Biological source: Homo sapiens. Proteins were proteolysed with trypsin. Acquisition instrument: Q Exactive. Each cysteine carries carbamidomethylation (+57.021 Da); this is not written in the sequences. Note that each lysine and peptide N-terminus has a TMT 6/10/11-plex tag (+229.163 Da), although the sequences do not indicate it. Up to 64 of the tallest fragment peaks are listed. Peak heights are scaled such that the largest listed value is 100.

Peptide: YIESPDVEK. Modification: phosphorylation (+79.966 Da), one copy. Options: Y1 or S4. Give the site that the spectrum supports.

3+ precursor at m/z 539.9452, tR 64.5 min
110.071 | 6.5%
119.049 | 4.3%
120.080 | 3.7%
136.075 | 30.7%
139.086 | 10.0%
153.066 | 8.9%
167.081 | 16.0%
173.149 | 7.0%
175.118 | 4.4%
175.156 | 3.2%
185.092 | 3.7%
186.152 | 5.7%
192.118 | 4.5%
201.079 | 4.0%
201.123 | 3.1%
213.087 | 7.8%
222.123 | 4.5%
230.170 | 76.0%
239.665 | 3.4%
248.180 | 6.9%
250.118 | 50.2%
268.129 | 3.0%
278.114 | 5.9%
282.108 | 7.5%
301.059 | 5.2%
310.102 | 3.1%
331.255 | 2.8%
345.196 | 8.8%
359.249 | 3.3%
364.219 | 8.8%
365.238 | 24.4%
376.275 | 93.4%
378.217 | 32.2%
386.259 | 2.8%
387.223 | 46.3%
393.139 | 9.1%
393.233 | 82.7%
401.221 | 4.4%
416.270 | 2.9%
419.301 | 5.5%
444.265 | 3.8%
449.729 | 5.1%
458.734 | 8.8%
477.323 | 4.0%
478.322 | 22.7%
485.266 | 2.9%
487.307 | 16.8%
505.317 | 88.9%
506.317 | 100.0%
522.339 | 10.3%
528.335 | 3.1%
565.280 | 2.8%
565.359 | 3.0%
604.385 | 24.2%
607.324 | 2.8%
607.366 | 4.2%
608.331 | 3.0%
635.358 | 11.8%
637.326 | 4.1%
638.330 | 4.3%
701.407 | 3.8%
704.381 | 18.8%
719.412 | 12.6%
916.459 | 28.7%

The modification is assigned to S4: YIES[+79.9663]PDVEK. b1 at 393.233, b2 at 506.317 and b3 at 635.358: consistent with S4, not with Y1.

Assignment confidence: almost certain, 99%
Matched peaks: immonium Y (136.075), int PD-28 (185.092), int PD (213.087), whole tag (230.170), y1-17 (359.249), a1 (365.238), y1 (376.275), b1 (393.233), a2 (478.322), y2-18 (487.307), y2 (505.317), b2 (506.317), y3 (604.385), a3 (607.366), b3 (635.358), y4-18 (701.407), b4-98 (704.381), y4 (719.412), b6-98 (916.459)